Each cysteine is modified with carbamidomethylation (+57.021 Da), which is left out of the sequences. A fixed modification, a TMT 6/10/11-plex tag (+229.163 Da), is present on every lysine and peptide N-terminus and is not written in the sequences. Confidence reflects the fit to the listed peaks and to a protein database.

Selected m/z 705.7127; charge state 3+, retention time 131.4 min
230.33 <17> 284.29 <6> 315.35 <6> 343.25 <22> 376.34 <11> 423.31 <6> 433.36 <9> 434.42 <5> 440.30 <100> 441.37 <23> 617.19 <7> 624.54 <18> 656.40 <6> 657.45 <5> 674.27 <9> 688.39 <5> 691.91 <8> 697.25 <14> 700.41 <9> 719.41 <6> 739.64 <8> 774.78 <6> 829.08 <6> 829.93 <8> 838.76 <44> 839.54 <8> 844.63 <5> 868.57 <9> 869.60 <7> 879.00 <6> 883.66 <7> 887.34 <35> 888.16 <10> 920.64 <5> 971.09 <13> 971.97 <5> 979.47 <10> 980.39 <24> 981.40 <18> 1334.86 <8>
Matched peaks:
* 315.35 = a1
* 343.25 = y3 or b1
* 440.30 = y4 or b2
* 624.54 = y11++
* 656.40 = y6
* 674.27 = b10++
* 739.64 = b5
* 838.76 = b13++ or y15++
* 868.57 = b6
* 887.34 = b14++ or y16++
* 971.09 = b16++
First choice: LPNANETLELLSEPPAR plus a sodium ion in place of a proton (+21.982 Da), site not determined
Est. probability: 40%
Not ruled out: none of these (60%)

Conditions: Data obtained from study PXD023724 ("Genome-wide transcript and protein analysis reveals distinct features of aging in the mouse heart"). The material is from Mus musculus. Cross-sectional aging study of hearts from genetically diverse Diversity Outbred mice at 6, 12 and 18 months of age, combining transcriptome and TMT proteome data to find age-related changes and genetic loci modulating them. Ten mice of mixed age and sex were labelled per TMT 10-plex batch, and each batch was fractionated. The sample: strain: Diversity Outbred; material: heart; mixed in run: 10 mice of ages 6, 12 and 18 months, both sexes. The proteins were cleaved with trypsin. Fragmentation by CID; spectra measured on Orbitrap Fusion. Expect fragment mass errors of up to 0.5 m/z.